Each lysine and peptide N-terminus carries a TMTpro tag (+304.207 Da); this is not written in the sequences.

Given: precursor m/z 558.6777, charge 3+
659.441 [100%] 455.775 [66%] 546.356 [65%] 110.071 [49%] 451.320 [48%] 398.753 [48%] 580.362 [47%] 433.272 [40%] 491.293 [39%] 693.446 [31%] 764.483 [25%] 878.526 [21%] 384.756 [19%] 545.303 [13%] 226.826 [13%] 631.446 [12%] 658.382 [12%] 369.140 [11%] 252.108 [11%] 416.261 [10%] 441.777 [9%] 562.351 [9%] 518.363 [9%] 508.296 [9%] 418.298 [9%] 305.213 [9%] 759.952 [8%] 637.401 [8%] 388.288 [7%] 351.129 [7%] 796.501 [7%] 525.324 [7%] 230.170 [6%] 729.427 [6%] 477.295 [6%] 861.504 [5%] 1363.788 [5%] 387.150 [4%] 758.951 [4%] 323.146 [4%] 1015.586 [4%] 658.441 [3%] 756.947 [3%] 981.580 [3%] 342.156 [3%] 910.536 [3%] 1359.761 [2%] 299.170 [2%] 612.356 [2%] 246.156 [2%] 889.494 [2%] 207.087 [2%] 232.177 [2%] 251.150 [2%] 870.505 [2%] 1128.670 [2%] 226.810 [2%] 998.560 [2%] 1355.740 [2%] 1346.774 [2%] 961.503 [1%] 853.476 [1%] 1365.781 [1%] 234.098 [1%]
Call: QLLHNALEK
Estimated probability: 0.99
Next best: nothing close
PTMs: only the fixed ones; Calculated monoisotopic mass: 1673.0121 Da; Matched intensity: 77%; Neutral mass: 1673.011 Da; Residues whose order the peaks leave open: none
Annotated peaks: 659.44 = b3 | 455.78 = b5^2+ | 546.36 = b2 | 110.07 = Imm-H | 451.32 = y1 | 398.75 = b4^2+ | 580.36 = y2 | 433.27 = b1 | 491.29 = b6^2+ | 693.45 = y3 | 764.48 = y4 | 878.53 = y5 | 631.45 = a3 | 252.11 = HN internal | 562.35 = y2-H2O | 518.36 = a2 | 508.30 = y6^2+ | 305.21 = cleaved tag | 796.50 = b4 | 861.50 = y5-NH3 | 323.15 = HNA internal | 1015.59 = y6 | 981.58 = b6 | 910.54 = b5 | 299.17 = NAL internal | 612.36 = b8^2+ | 251.15 = LH internal | 1128.67 = y7 | 998.56 = y6-NH3

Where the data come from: Proteins were digested with trypsin. Analysis was carried out on Orbitrap Fusion Lumos.